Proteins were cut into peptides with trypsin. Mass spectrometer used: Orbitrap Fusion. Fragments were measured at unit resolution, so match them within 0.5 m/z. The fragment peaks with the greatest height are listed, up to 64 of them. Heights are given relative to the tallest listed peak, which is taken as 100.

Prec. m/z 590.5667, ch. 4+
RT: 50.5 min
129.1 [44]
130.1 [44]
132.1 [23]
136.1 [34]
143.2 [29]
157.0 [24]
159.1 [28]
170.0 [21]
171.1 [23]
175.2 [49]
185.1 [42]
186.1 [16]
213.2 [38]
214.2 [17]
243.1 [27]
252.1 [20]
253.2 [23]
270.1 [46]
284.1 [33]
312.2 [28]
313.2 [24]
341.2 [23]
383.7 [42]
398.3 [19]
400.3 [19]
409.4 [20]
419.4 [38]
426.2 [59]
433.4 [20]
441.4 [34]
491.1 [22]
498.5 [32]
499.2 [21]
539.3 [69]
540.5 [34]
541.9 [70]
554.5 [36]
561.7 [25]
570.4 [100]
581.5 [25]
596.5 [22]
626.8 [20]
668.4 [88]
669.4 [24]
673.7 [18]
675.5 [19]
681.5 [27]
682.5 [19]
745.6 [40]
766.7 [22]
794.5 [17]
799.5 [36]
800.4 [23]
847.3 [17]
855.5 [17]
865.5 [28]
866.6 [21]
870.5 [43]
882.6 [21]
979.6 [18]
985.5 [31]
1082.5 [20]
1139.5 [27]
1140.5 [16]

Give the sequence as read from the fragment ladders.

Precursor (4+) at m/z 590.5667: neutral mass 2358.238 Da.

y series | from C-terminus | start H2O + H+ (19.018):
y1 175.2: +156.2 = R
y2 312.2: +137.0 = H
y3 426.2: +114.0 = N
y4 539.3: +113.1 = L/I
y5 668.4: +129.1 = E
y6 799.5: +131.1 = M
y7 870.5: +71.0 = A
y8 985.5: +115.0 = D
y9 1082.5: +97.0 = P
y10 1139.5: +57.0 = G
Beyond the last y ion, up to the whole peptide (MH+): 1219.7 = an unassigned stretch

b-ion ladder, read starting at the N-terminus, from a single proton (1.007):
b ion 681.5: +680.5 = an unassigned stretch
b ion 794.5: +113.0 = L/I
b ion 865.5: +71.0 = A
b ion 979.6: +114.1 = N

Given the precursor mass, the b ion at 979.6 and the y ion at 1139.5 break bonds that are 241.2 apart: possibly K/Q + L/I

Reading, N- to C-terminus: <gap 680.5>LAN<gap 241.2>GPDAMELNHR (unresolved stretches are given as masses). L = Leu or Ile.

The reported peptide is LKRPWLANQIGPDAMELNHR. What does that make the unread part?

680.5 Da is LKRPW, whose residues add up to 680.412.
241.2 Da is QI, whose residues add up to 241.143.
Total: 2358.238 Da calculated, 2358.238 Da from the precursor.

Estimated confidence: 0.99
Peaks accounted for:
* 175.2 = y1
* 312.2 = y2
* 426.2 = y3
* 539.3 = y4
* 668.4 = y5
* 799.5 = y6
* 400.3 = y6^2
* 870.5 = y7
* 985.5 = y8
* 1082.5 = y9
* 541.9 = y9^2
* 1139.5 = y10
* 570.4 = y10^2
* 626.8 = y11^2
* 499.2 = y13^3
* 681.5 = b5
* 341.2 = b5^2
* 794.5 = b6
* 865.5 = b7
* 433.4 = b7^2
* 979.6 = b8
* 554.5 = b9^2
* 745.6 = b13^2
* 159.1 = imm(W)
* 669.4 = y5 13C
* 800.4 = y6 13C
* 1140.5 = y10 13C